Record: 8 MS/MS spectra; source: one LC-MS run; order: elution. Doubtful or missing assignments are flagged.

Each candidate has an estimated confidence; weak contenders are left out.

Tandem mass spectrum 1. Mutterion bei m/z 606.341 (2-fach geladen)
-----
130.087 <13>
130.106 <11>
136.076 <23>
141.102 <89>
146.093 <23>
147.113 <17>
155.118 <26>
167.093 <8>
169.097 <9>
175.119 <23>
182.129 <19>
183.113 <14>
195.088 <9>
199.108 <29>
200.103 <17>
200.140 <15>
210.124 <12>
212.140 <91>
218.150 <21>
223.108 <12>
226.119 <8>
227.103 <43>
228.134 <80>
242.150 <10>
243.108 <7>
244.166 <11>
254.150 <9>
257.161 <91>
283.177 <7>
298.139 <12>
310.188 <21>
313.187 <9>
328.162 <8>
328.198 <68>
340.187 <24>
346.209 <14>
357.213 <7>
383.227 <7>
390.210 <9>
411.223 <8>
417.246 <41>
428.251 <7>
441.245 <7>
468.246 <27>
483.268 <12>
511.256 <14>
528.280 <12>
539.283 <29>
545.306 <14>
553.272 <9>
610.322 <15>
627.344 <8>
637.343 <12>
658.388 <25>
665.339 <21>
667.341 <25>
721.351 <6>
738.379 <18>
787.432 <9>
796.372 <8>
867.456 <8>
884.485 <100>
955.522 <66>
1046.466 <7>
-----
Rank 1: [+57.0215]-AKAPELQAQAK [0.75]; something unlisted [0.25]
Assignments:
-----
130.087 <13> y(1)-NH3
130.106 <11> none
136.076 <23> none
141.102 <89> none
146.093 <23> none
147.113 <17> y(1)
155.118 <26> none
167.093 <8> none
169.097 <9> none
175.119 <23> none
182.129 <19> none
183.113 <14> none
195.088 <9> none
199.108 <29> none
200.103 <17> none
200.140 <15> y(2)-H2O
210.124 <12> none
212.140 <91> none
218.150 <21> y(2)
223.108 <12> none
226.119 <8> none
227.103 <43> none
228.134 <80> none
242.150 <10> none
243.108 <7> none
244.166 <11> none
254.150 <9> none
257.161 <91> b(2)
283.177 <7> none
298.139 <12> int(APE)
310.188 <21> b(3)-H2O
313.187 <9> int(LQA)
328.162 <8> int(QAQ)
328.198 <68> b(3)
340.187 <24> int(PEL)
346.209 <14> y(3)
357.213 <7> none
383.227 <7> none
390.210 <9> none
411.223 <8> int(APEL)
417.246 <41> y(4)
428.251 <7> none
441.245 <7> int(LQAQ)
468.246 <27> int(PELQ)
483.268 <12> none
511.256 <14> none
528.280 <12> y(5)-NH3
539.283 <29> int(PELQA)
545.306 <14> y(5)
553.272 <9> none
610.322 <15> none
627.344 <8> none
637.343 <12> none
658.388 <25> y(6)
665.339 <21> none
667.341 <25> int(PELQAQ)
721.351 <6> none
738.379 <18> none
787.432 <9> y(7)
796.372 <8> none
867.456 <8> y(8)-NH3
884.485 <100> y(8)
955.522 <66> y(9)
1046.466 <7> none
-----

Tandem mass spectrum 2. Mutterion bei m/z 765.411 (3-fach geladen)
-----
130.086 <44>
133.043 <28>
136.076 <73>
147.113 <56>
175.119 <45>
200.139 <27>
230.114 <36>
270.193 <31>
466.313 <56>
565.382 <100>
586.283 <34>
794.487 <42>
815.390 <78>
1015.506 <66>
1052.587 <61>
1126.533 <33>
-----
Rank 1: RIPVVTQGSNVQSLTQD[-18.0106]DGVAK [0.20]; RIPVVTQGSNVQSLTQDD[-18.0106]GVAK [0.20]; something unlisted [0.60]
Localization is not certain.
Assignments, assuming the first:
-----
130.086 <44> y(1)-NH3
133.043 <28> none
136.076 <73> none
147.113 <56> y(1)
175.119 <45> b(3)-H2O(2+)
200.139 <27> y(2)-H2O
230.114 <36> int(TQ)
270.193 <31> b(2)
466.313 <56> b(4)
565.382 <100> b(5)
586.283 <34> y(6)
794.487 <42> b(7)
815.390 <78> y(8)
1015.506 <66> y(10)
1052.587 <61> b(10)
1126.533 <33> y(11)-NH3
-----

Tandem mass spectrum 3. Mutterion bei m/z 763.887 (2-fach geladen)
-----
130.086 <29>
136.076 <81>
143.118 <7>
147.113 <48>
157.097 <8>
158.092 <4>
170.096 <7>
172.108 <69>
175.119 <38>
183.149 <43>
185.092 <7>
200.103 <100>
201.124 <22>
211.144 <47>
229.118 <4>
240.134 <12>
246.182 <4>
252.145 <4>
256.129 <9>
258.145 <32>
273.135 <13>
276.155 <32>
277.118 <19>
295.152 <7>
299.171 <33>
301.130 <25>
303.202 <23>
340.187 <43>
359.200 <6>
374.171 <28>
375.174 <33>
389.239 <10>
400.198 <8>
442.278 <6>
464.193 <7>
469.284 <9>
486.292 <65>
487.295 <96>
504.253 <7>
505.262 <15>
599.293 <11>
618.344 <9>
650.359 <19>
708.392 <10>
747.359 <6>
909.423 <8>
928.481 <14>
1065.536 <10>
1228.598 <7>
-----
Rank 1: [+57.0215]-AAVYHYFISDGVK [0.65]; something unlisted [0.35]
Assignments:
-----
130.086 <29> y(1)-NH3
136.076 <81> imm. Y
143.118 <7> none
147.113 <48> y(1)
157.097 <8> none
158.092 <4> none
170.096 <7> none
172.108 <69> a(2)
175.119 <38> none
183.149 <43> none
185.092 <7> none
200.103 <100> b(2)
201.124 <22> none
211.144 <47> none
229.118 <4> none
240.134 <12> none
246.182 <4> y(2)
252.145 <4> none
256.129 <9> none
258.145 <32> none
273.135 <13> none
276.155 <32> none
277.118 <19> none
295.152 <7> none
299.171 <33> b(3)
301.130 <25> none
303.202 <23> y(3)
340.187 <43> none
359.200 <6> none
374.171 <28> none
375.174 <33> none
389.239 <10> none
400.198 <8> int(VYH)
442.278 <6> none
464.193 <7> int(YHY)
469.284 <9> none
486.292 <65> none
487.295 <96> none
504.253 <7> none
505.262 <15> y(5)
599.293 <11> b(5)
618.344 <9> y(6)
650.359 <19> none
708.392 <10> none
747.359 <6> none
909.423 <8> b(7)
928.481 <14> y(8)
1065.536 <10> y(9)
1228.598 <7> y(10)
-----

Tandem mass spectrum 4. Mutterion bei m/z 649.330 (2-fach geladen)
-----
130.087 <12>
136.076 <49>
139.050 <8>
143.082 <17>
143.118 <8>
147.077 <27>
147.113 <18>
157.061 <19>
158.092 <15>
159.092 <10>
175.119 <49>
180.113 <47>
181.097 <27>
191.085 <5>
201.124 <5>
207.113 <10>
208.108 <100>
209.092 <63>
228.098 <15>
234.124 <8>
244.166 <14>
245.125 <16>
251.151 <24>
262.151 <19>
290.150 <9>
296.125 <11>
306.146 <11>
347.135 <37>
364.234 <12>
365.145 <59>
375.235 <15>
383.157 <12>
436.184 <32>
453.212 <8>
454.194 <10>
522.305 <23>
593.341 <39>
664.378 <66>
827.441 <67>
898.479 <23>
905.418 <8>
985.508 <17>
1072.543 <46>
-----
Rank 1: QPSSAYAAFLSR [0.99]
Share of listed intensity explained: 64%
Assignments:
-----
130.087 <12> none
136.076 <49> imm. Y
139.050 <8> none
143.082 <17> int(AA)
143.118 <8> none
147.077 <27> none
147.113 <18> none
157.061 <19> none
158.092 <15> y(1)-NH3
159.092 <10> none
175.119 <49> y(1)
180.113 <47> none
181.097 <27> none
191.085 <5> none
201.124 <5> int(LS)
207.113 <10> none
208.108 <100> b(2)-H2O
209.092 <63> b(2)-NH3
228.098 <15> none
234.124 <8> none
244.166 <14> none
245.125 <16> y(2)-NH3
251.151 <24> none
262.151 <19> y(2)
290.150 <9> int(AAF)
296.125 <11> b(3)-NH3
306.146 <11> int(AYA)
347.135 <37> none
364.234 <12> none
365.145 <59> none
375.235 <15> y(3)
383.157 <12> b(4)-NH3
436.184 <32> none
453.212 <8> b(5)-H2O
454.194 <10> b(5)-NH3
522.305 <23> y(4)
593.341 <39> y(5)
664.378 <66> y(6)
827.441 <67> y(7)
898.479 <23> y(8)
905.418 <8> b(9)-H2O
985.508 <17> y(9)
1072.543 <46> y(10)
-----

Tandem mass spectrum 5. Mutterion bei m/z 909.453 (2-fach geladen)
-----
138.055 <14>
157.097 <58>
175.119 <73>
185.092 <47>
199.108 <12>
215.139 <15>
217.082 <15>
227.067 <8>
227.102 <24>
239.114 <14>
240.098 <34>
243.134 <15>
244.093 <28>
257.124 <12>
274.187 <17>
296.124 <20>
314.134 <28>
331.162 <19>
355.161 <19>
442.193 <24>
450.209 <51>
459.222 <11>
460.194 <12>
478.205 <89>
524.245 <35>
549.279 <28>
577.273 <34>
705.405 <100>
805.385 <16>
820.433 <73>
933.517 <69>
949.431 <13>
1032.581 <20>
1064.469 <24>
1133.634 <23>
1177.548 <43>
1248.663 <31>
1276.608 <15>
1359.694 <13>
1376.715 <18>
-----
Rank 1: SPEQQDTVLN[+0.9840]GNFIVR [0.99]
Share of listed intensity explained: 60%
Assignments:
-----
138.055 <14> none
157.097 <58> a(2)
175.119 <73> y(1)
185.092 <47> b(2)
199.108 <12> int(PE-CO)
215.139 <15> none
217.082 <15> int(DT)
227.067 <8> none
227.102 <24> int(PE)
239.114 <14> none
240.098 <34> none
243.134 <15> none
244.093 <28> int(QD)
257.124 <12> int(QQ)
274.187 <17> y(2)
296.124 <20> b(3)-H2O
314.134 <28> b(3)
331.162 <19> none
355.161 <19> int(PEQ)
442.193 <24> b(4)
450.209 <51> none
459.222 <11> none
460.194 <12> none
478.205 <89> none
524.245 <35> none
549.279 <28> none
577.273 <34> none
705.405 <100> y(6)
805.385 <16> none
820.433 <73> y(7)
933.517 <69> y(8)
949.431 <13> none
1032.581 <20> y(9)
1064.469 <24> none
1133.634 <23> y(10)
1177.548 <43> none
1248.663 <31> y(11)
1276.608 <15> none
1359.694 <13> y(12)-NH3
1376.715 <18> y(12)
-----

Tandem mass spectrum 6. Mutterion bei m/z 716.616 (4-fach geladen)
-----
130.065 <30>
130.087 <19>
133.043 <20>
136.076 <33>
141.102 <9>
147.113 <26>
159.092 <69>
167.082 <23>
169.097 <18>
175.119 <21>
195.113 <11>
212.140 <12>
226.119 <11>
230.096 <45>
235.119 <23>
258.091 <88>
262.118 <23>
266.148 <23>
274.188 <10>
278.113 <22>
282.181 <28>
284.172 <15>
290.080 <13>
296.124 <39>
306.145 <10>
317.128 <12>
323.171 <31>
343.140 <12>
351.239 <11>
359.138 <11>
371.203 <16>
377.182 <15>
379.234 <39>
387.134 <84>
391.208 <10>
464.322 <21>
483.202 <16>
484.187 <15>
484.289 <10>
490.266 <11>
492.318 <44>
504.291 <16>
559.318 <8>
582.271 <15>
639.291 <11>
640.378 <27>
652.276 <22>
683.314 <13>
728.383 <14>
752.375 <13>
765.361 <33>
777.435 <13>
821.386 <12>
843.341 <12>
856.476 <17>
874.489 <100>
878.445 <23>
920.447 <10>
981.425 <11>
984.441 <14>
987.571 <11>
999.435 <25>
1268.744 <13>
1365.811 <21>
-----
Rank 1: WSSPPQC[+57.0215]VGIPC[+57.0215]EPPALIPHGVLAH[+15.9949]K [0.25]; something unlisted [0.75]
Assignments:
-----
130.065 <30> none
130.087 <19> y(1)-NH3
133.043 <20> imm. C(cam)
136.076 <33> none
141.102 <9> none
147.113 <26> y(1)
159.092 <69> imm. W
167.082 <23> none
169.097 <18> none
175.119 <21> none
195.113 <11> none
212.140 <12> none
226.119 <11> none
230.096 <45> none
235.119 <23> none
258.091 <88> none
262.118 <23> none
266.148 <23> int(PPA)
274.188 <10> none
278.113 <22> none
282.181 <28> int(PAL)
284.172 <15> none
290.080 <13> none
296.124 <39> none
306.145 <10> none
317.128 <12> int(C[+57.0215]VG)
323.171 <31> int(PPQ)
343.140 <12> b(3)-H2O
351.239 <11> none
359.138 <11> none
371.203 <16> y(3)
377.182 <15> none
379.234 <39> int(PPAL)
387.134 <84> int(PC[+57.0215]E)
391.208 <10> int(PHGV)
464.322 <21> none
483.202 <16> int(PPQC[+57.0215])
484.187 <15> int(PC[+57.0215]EP)
484.289 <10> y(4)
490.266 <11> none
492.318 <44> int(PPALI)
504.291 <16> int(PHGVL)
559.318 <8> none
582.271 <15> int(PPQC[+57.0215]V)
639.291 <11> int(PPQC[+57.0215]VG)
640.378 <27> y(6)
652.276 <22> int(PC[+57.0215]EPPA)
683.314 <13> b(6)
728.383 <14> none
752.375 <13> none
765.361 <33> none
777.435 <13> y(7)
821.386 <12> none
843.341 <12> b(7)
856.476 <17> none
874.489 <100> y(8)
878.445 <23> none
920.447 <10> none
981.425 <11> b(9)-H2O
984.441 <14> none
987.571 <11> y(9)
999.435 <25> b(9)
1268.744 <13> y(12)
1365.811 <21> y(13)
-----

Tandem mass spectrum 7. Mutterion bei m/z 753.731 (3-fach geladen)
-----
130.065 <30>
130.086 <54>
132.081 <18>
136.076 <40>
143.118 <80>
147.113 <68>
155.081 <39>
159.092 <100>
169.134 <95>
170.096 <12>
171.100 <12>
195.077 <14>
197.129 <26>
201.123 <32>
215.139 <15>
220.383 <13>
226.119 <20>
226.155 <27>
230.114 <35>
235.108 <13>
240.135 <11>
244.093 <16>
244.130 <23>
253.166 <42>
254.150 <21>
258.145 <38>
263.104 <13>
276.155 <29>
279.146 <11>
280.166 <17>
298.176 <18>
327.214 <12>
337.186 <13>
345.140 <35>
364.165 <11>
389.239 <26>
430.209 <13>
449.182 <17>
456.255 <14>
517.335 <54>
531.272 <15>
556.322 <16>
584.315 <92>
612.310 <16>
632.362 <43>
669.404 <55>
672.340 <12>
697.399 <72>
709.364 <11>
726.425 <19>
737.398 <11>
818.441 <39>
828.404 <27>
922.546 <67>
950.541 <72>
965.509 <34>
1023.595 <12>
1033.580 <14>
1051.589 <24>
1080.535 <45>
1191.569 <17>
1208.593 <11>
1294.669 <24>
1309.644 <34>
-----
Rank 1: [+57.0215]-LREQLGPVTQDFWDKLEK [0.65]; something unlisted [0.35]
Assignments:
-----
130.065 <30> none
130.086 <54> y(1)-NH3
132.081 <18> none
136.076 <40> none
143.118 <80> a(1)
147.113 <68> y(1)
155.081 <39> int(GP)
159.092 <100> imm. W
169.134 <95> int(PV-CO)
170.096 <12> none
171.100 <12> none
195.077 <14> none
197.129 <26> int(PV)
201.123 <32> int(VT)
215.139 <15> none
220.383 <13> none
226.119 <20> none
226.155 <27> none
230.114 <35> int(TQ)
235.108 <13> int(DF-CO)
240.135 <11> none
244.093 <16> int(QD)
244.130 <23> int(DK)
253.166 <42> none
254.150 <21> int(GPV)
258.145 <38> y(2)-H2O
263.104 <13> int(DF)
276.155 <29> y(2)
279.146 <11> none
280.166 <17> int(PVT-H2O)
298.176 <18> int(PVT)
327.214 <12> b(2)
337.186 <13> none
345.140 <35> int(TQD)
364.165 <11> none
389.239 <26> y(3)
430.209 <13> int(WDK)
449.182 <17> int(DFW)
456.255 <14> b(3)
517.335 <54> y(4)
531.272 <15> none
556.322 <16> a(4)
584.315 <92> b(4)
612.310 <16> none
632.362 <43> y(5)
669.404 <55> a(5)
672.340 <12> none
697.399 <72> b(5)
709.364 <11> none
726.425 <19> none
737.398 <11> b(6)-NH3
818.441 <39> y(6)
828.404 <27> none
922.546 <67> a(8)
950.541 <72> b(8)
965.509 <34> y(7)
1023.595 <12> a(9)
1033.580 <14> b(9)-H2O
1051.589 <24> b(9)
1080.535 <45> y(8)
1191.569 <17> y(9)-NH3
1208.593 <11> y(9)
1294.669 <24> b(11)
1309.644 <34> y(10)
-----

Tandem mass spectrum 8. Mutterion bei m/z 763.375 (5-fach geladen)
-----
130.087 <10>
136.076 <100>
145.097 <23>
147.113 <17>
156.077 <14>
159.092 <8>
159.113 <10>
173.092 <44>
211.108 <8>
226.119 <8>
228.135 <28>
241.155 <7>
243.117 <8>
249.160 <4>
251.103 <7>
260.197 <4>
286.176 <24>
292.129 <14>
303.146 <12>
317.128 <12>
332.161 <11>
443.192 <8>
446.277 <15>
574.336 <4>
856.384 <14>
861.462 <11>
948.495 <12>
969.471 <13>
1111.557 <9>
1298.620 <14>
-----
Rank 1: TAIYQPQPHPQPAPYGHC[+57.0215]VTDSGVVYSVGMQWLK at M+1 [0.90]
Share of listed intensity explained: 70%
Assignments:
-----
130.087 <10> y(1)-NH3
136.076 <100> imm. Y
145.097 <23> a(2)
147.113 <17> y(1)
156.077 <14> none
159.092 <8> imm. W
159.113 <10> none
173.092 <44> b(2)
211.108 <8> none
226.119 <8> int(QP)
228.135 <28> none
241.155 <7> none
243.117 <8> none
249.160 <4> none
251.103 <7> int(YS)
260.197 <4> y(2)
286.176 <24> b(3)
292.129 <14> int(YQ)
303.146 <12> none
317.128 <12> int(GMQ)
332.161 <11> int(APY)
443.192 <8> none
446.277 <15> y(3)
574.336 <4> y(4)
856.384 <14> none
861.462 <11> y(7)
948.495 <12> y(8)
969.471 <13> none
1111.557 <9> y(9)
1298.620 <14> none
-----

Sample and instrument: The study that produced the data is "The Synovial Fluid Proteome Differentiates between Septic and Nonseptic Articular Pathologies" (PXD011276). Sample organism: Equus caballus. The digestion used trypsin. Measured on Q Exactive.